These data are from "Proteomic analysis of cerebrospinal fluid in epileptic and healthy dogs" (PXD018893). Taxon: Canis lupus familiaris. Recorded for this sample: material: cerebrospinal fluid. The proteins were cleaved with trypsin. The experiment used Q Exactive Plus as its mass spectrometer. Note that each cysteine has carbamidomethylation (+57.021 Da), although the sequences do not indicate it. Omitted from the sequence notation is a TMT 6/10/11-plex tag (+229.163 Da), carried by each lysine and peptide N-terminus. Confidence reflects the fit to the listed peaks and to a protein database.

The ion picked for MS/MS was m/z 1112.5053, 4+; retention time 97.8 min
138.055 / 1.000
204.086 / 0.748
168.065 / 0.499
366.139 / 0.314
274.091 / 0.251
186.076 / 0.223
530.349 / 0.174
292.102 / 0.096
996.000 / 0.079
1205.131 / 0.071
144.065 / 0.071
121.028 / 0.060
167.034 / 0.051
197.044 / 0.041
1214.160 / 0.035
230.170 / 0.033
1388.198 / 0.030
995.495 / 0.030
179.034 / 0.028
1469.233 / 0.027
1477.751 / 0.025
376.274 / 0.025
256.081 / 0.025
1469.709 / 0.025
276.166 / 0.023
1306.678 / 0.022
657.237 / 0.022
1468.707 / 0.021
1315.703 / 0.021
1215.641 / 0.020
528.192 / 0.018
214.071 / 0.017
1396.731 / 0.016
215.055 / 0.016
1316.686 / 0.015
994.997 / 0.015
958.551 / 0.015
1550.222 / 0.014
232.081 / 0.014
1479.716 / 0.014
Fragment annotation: no assignments
Proposed sequence: no peptide assigned
Precursor neutral mass: 4445.992 Da